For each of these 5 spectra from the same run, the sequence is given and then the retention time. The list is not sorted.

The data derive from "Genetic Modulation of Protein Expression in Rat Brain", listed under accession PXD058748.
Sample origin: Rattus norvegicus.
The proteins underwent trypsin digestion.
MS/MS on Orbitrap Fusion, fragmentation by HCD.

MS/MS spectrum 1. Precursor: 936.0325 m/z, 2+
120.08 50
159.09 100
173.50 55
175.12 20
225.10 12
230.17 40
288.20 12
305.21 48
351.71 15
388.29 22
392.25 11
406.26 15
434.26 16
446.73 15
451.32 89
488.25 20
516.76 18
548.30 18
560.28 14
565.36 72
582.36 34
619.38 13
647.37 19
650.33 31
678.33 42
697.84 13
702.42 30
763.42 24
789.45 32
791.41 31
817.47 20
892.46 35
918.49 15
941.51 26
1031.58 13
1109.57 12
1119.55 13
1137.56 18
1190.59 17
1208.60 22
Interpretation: (tmtpro)-ENVLGLPFDMK(tmtpro), very strong
Assigned peaks:
120.08 50 imm(F)
159.09 100 none
173.50 55 none
175.12 20 none
225.10 12 none
230.17 40 none
288.20 12 none
305.21 48 tag ion
351.71 15 none
388.29 22 none
392.25 11 none
406.26 15 a1
434.26 16 b1
446.73 15 none
451.32 89 y1
488.25 20 none
516.76 18 none
548.30 18 b2
560.28 14 none
565.36 72 none
582.36 34 y2
619.38 13 a3
647.37 19 b3
650.33 31 none
678.33 42 none
697.84 13 none
702.42 30 none
763.42 24 none
789.45 32 none
791.41 31 none
817.47 20 b5
892.46 35 none
918.49 15 none
941.51 26 y5
1031.58 13 none
1109.57 12 none
1119.55 13 none
1137.56 18 none
1190.59 17 none
1208.60 22 none
tR = 91.6 min

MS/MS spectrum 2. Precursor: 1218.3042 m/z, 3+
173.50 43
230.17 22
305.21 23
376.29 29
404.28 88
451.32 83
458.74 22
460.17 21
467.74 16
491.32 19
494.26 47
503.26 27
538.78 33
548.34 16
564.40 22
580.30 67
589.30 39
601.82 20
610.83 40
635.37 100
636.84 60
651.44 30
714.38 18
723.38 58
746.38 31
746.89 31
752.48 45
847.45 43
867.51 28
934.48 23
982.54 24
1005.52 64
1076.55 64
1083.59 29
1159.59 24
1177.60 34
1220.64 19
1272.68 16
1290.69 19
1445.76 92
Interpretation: (tmtpro)-VSGSPDSAATLNSEEFVLVPQHTDDTSIK(tmtpro), very strong
Assigned peaks:
173.50 43 none
230.17 22 none
305.21 23 tag ion
376.29 29 a1
404.28 88 b1
451.32 83 y1
458.74 22 none
460.17 21 internal NSEE
467.74 16 none
491.32 19 b2
494.26 47 none
503.26 27 none
538.78 33 none
548.34 16 b3
564.40 22 y2
580.30 67 none
589.30 39 none
601.82 20 y8-H2O²⁺
610.83 40 y8²⁺
635.37 100 b4
636.84 60 none
651.44 30 y3
714.38 18 y10-H2O²⁺
723.38 58 y10²⁺
746.38 31 none
746.89 31 none
752.48 45 y4
847.45 43 b6
867.51 28 y5
934.48 23 b7
982.54 24 y6
1005.52 64 b8
1076.55 64 b9
1083.59 29 y7
1159.59 24 b10-H2O
1177.60 34 b10
1220.64 19 y8
1272.68 16 b11-H2O
1290.69 19 b11
1445.76 92 y10
tR = 74.6 min

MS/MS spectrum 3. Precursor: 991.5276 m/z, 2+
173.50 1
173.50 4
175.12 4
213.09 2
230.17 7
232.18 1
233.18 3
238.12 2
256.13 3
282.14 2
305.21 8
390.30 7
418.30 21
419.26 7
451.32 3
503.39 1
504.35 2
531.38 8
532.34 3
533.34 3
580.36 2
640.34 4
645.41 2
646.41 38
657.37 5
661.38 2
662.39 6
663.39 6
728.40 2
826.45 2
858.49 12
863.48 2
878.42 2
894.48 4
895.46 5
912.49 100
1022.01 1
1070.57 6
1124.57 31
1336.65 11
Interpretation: (tmtpro)-LLDPDPDPSAPSALNR, very strong
Assigned peaks:
173.50 1 none
173.50 4 none
175.12 4 y1
213.09 2 internal DP
230.17 7 none
232.18 1 none
233.18 3 none
238.12 2 internal PSA-H2O
256.13 3 internal PSA
282.14 2 none
305.21 8 tag ion
390.30 7 a1
418.30 21 b1
419.26 7 none
451.32 3 none
503.39 1 a2
504.35 2 none
531.38 8 b2
532.34 3 none
533.34 3 none
580.36 2 none
640.34 4 y6-NH3
645.41 2 none
646.41 38 b3
657.37 5 y6
661.38 2 none
662.39 6 none
663.39 6 none
728.40 2 y7
826.45 2 none
858.49 12 b5
863.48 2 none
878.42 2 none
894.48 4 y9-H2O
895.46 5 y9-NH3
912.49 100 y9
1022.01 1 none
1070.57 6 b7
1124.57 31 y11
1336.65 11 y13
tR = 57.6 min

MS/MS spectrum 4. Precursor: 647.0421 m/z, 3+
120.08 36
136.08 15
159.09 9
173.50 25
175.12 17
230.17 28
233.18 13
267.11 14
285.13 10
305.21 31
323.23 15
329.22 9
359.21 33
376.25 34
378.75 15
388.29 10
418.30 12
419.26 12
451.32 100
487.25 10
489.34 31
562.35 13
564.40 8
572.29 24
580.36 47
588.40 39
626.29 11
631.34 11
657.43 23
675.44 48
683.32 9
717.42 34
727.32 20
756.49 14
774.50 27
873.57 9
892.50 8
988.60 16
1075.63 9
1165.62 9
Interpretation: (tmtpro)-ALVSVVDSFHEK(tmtpro), very strong
Assigned peaks:
120.08 36 imm(F)
136.08 15 none
159.09 9 none
173.50 25 none
175.12 17 none
230.17 28 none
233.18 13 none
267.11 14 internal HE
285.13 10 internal FH
305.21 31 tag ion
323.23 15 none
329.22 9 none
359.21 33 y3²⁺
376.25 34 b1
378.75 15 none
388.29 10 none
418.30 12 none
419.26 12 none
451.32 100 y1
487.25 10 none
489.34 31 b2
562.35 13 y2-H2O
564.40 8 none
572.29 24 none
580.36 47 y2
588.40 39 b3
626.29 11 none
631.34 11 none
657.43 23 b4-H2O
675.44 48 b4
683.32 9 none
717.42 34 y3
727.32 20 none
756.49 14 b5-H2O
774.50 27 b5
873.57 9 b6
892.50 8 none
988.60 16 b7
1075.63 9 b8
1165.62 9 y7
tR = 74.9 min

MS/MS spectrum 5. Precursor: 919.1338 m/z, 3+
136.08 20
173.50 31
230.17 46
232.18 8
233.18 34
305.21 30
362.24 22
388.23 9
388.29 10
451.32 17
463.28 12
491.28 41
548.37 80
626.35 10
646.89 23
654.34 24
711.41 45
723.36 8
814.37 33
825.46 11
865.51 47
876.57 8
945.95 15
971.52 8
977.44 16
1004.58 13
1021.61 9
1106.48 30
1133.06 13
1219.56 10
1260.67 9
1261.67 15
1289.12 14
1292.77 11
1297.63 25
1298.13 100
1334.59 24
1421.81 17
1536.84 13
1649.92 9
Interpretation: (tmtpro)-GEYC(cam)YELDETAVRPGYPK(tmtpro), very strong
Assigned peaks:
136.08 20 imm(Y)
173.50 31 none
230.17 46 none
232.18 8 none
233.18 34 none
305.21 30 tag ion
362.24 22 b1
388.23 9 none
388.29 10 none
451.32 17 y1
463.28 12 a2
491.28 41 b2
548.37 80 y2
626.35 10 a3
646.89 23 y9²⁺
654.34 24 b3
711.41 45 y10²⁺
723.36 8 none
814.37 33 b4
825.46 11 y12²⁺
865.51 47 y5
876.57 8 none
945.95 15 b13²⁺
971.52 8 y14²⁺
977.44 16 b5
1004.58 13 y6-NH3
1021.61 9 y6
1106.48 30 b6
1133.06 13 y16²⁺
1219.56 10 b7
1260.67 9 none
1261.67 15 none
1289.12 14 none
1292.77 11 y9
1297.63 25 none
1298.13 100 none
1334.59 24 b8
1421.81 17 y10
1536.84 13 y11
1649.92 9 y12
tR = 52.6 min